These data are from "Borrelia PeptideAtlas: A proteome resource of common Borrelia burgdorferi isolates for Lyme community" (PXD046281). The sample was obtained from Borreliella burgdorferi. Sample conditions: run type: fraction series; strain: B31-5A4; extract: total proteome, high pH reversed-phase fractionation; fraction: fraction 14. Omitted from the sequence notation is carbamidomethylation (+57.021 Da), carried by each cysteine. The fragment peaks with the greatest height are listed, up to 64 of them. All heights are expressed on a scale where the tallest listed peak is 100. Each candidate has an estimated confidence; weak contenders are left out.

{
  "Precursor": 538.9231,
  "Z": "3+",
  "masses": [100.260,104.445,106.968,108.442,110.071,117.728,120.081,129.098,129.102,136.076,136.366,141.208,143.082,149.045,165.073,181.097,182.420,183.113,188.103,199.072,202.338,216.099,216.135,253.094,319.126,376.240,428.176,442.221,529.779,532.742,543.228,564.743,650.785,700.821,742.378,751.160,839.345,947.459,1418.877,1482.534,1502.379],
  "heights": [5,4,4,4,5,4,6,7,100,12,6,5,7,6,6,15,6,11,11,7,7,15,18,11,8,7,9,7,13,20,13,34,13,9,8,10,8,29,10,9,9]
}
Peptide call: no confident match
Neutral mass: 1613.747 Da